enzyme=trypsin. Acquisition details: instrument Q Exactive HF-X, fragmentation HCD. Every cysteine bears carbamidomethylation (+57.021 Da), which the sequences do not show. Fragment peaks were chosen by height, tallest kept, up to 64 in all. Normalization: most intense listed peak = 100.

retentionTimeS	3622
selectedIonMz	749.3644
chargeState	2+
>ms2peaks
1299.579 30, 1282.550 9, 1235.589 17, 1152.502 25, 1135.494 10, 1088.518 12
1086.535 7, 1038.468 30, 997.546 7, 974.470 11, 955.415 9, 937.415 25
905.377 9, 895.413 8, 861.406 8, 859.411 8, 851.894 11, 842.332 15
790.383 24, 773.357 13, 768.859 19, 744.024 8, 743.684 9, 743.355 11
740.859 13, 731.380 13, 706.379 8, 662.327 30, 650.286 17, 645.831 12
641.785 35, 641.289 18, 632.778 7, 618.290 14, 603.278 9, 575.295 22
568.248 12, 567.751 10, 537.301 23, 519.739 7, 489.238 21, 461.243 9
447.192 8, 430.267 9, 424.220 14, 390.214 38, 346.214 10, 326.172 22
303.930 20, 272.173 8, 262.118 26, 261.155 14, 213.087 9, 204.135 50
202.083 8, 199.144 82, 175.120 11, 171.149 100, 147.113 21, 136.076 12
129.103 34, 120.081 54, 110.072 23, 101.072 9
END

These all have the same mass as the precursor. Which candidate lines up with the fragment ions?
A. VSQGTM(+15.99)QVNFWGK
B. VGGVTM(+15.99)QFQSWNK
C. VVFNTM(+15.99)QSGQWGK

Answer: C
Matched b and y ions per candidate: 3 for A, 3 for B and 13 for C.

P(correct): 99%
Labelled peaks:
y1 +K: 147.113
y2 +G: 204.135
y3 +W: 390.214
y5 +GQ: 575.295
y6 +S: 662.327
y7 +Q: 790.383
y8 +M(+15.99): 937.415
y9 +T: 1038.468
y9(2+): 519.739
y10 +N: 1152.502
y11 +F: 1299.579
b2 +VV: 199.144
b3 +F: 346.214
y1-H2O: 129.103
y7-NH3: 773.357
y9-CH4SO: 974.470
y10-CH4SO: 1088.518
y10-NH3: 1135.494
y10-H2O(2+): 567.751
y10-NH3(2+): 568.248
y11-CH4SO: 1235.589
y11-NH3: 1282.550
y11-H2O(2+): 641.289
y11-NH3(2+): 641.785
a2: 171.149
FN internal: 262.118
Imm-Q: 101.072
Imm-F: 120.081